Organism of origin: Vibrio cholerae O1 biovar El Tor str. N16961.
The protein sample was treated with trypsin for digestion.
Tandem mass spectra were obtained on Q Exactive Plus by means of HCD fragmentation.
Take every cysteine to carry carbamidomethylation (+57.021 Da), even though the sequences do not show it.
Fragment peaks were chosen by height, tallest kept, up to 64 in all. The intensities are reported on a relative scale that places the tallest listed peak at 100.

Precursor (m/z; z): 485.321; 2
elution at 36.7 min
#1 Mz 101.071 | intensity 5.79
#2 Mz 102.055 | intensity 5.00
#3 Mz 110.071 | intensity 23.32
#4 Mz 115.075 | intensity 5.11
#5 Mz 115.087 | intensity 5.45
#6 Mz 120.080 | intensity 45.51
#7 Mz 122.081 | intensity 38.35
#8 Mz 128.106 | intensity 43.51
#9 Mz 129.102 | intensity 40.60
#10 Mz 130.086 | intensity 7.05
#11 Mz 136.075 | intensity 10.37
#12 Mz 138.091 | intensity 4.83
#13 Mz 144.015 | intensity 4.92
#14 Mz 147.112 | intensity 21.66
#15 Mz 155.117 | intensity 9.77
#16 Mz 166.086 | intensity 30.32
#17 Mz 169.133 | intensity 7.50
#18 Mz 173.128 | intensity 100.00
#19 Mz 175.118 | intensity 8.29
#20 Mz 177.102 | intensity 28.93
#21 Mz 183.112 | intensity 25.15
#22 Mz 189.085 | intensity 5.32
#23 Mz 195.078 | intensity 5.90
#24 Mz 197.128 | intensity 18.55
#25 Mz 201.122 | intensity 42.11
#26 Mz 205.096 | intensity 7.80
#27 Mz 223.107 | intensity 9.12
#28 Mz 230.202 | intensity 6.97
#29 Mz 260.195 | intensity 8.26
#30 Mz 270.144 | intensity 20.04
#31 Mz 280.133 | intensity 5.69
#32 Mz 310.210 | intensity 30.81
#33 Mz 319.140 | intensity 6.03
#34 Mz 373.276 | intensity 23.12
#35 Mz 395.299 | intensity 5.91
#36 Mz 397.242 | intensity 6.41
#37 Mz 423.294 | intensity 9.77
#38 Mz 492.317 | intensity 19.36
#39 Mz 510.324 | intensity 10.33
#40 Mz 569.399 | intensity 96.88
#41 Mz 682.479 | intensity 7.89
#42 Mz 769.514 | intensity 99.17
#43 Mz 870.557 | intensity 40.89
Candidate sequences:
* VTSLPVLIK [0.99]
Elemental formula: C46H84N10O12
Theoretical neutral mass: 968.6270 Da
Intensity explained: 64%
Bond coverage: 7 of 8
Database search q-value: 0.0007
Protein: Acetyltransferase RfbO, CysE/LacA/LpxA/NodL family (VC_0252, H9L4Q4)
Position in protein: 117-125
Neutral mass: 968.627 Da
Identified fragments:
#1 Mz 101.071 | intensity 5.79 | ann none
#2 Mz 102.055 | intensity 5.00 | ann none
#3 Mz 110.071 | intensity 23.32 | ann none
#4 Mz 115.075 | intensity 5.11 | ann none
#5 Mz 115.087 | intensity 5.45 | ann none
#6 Mz 120.080 | intensity 45.51 | ann none
#7 Mz 122.081 | intensity 38.35 | ann none
#8 Mz 128.106 | intensity 43.51 | ann none
#9 Mz 129.102 | intensity 40.60 | ann y1-H2O
#10 Mz 130.086 | intensity 7.05 | ann y1-NH3
#11 Mz 136.075 | intensity 10.37 | ann none
#12 Mz 138.091 | intensity 4.83 | ann none
#13 Mz 144.015 | intensity 4.92 | ann none
#14 Mz 147.112 | intensity 21.66 | ann y1
#15 Mz 155.117 | intensity 9.77 | ann none
#16 Mz 166.086 | intensity 30.32 | ann none
#17 Mz 169.133 | intensity 7.50 | ann internal PV-CO
#18 Mz 173.128 | intensity 100.00 | ann a2
#19 Mz 175.118 | intensity 8.29 | ann none
#20 Mz 177.102 | intensity 28.93 | ann none
#21 Mz 183.112 | intensity 25.15 | ann b2-H2O
#22 Mz 189.085 | intensity 5.32 | ann internal TS
#23 Mz 195.078 | intensity 5.90 | ann none
#24 Mz 197.128 | intensity 18.55 | ann internal PV
#25 Mz 201.122 | intensity 42.11 | ann b2
#26 Mz 205.096 | intensity 7.80 | ann none
#27 Mz 223.107 | intensity 9.12 | ann none
#28 Mz 230.202 | intensity 6.97 | ann none
#29 Mz 260.195 | intensity 8.26 | ann y2
#30 Mz 270.144 | intensity 20.04 | ann b3-H2O
#31 Mz 280.133 | intensity 5.69 | ann none
#32 Mz 310.210 | intensity 30.81 | ann internal LPV
#33 Mz 319.140 | intensity 6.03 | ann none
#34 Mz 373.276 | intensity 23.12 | ann y3
#35 Mz 395.299 | intensity 5.91 | ann none
#36 Mz 397.242 | intensity 6.41 | ann internal SLPV
#37 Mz 423.294 | intensity 9.77 | ann internal LPVL
#38 Mz 492.317 | intensity 19.36 | ann none
#39 Mz 510.324 | intensity 10.33 | ann none
#40 Mz 569.399 | intensity 96.88 | ann y5
#41 Mz 682.479 | intensity 7.89 | ann y6
#42 Mz 769.514 | intensity 99.17 | ann y7
#43 Mz 870.557 | intensity 40.89 | ann y8